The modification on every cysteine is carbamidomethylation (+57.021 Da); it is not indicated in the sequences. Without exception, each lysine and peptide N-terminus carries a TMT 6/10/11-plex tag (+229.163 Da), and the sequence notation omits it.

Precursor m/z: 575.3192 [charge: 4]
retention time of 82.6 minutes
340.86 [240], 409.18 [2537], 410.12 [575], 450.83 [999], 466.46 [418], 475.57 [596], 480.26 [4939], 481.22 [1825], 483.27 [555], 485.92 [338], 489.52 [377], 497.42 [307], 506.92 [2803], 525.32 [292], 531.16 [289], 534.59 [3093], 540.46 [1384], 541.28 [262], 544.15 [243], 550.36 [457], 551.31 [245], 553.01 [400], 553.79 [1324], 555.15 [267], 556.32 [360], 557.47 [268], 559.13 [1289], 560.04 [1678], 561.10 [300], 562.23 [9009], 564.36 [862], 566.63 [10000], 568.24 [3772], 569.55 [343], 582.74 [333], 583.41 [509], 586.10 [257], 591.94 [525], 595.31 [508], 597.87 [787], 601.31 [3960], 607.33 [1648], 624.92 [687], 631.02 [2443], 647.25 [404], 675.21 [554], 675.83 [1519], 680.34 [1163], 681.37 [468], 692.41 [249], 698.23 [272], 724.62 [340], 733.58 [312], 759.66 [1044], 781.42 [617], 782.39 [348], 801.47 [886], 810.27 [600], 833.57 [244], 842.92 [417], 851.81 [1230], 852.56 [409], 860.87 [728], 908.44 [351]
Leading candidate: LLYTLHGHQGPATTVAFSR [99%]
Molecular formula: C102[13C]4H165N28[15N]O28; Monoisotopic mass: 2297.2483 Da; Mass error: -0.3 ppm; Source protein: POC1 centriolar protein homolog A (POC1A, Q8NBT0); Observed mass: 2297.248 Da
Labelled peaks:
| m/z | ion |
|---|---|
| 409.18 | y3 |
| 410.12 | y3 M+1 |
| 450.83 | b10^3 |
| 480.26 | y4 |
| 481.22 | y4 M+1 |
| 506.92 | b12^3 |
| 540.46 | b13^3 |
| 562.23 | y5-NH3 |
| 568.24 | y11^2 |
| 601.31 | b3-H2O or b15-H2O^3 |
| 607.33 | b15^3 |
| 631.02 | b16^3 |
| 675.83 | b10^2 |
| 680.34 | y6 |
| 681.37 | y6 M+1 |
| 759.66 | b12^2 |
| 781.42 | y7 |
| 782.39 | y7 M+1 |
| 833.57 | b5 |
| 852.56 | y8 |

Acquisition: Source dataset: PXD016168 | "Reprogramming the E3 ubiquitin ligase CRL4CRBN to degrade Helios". The sample was obtained from Homo sapiens. Experimental condition: run type: fraction series; strain: Jurkat; material: cells; health: T-cell acute lymphoblastic leukemia cell line; time: 4 hours; tmt channels: vehicle (DMSO) x3, ALV1 1 µM, ALV2 1 µM; fraction: 6. Protease: trypsin. Mass spectrometer Orbitrap Fusion Lumos, fragmentation CID. Low-resolution MS/MS; allow 0.5 m/z on fragment masses.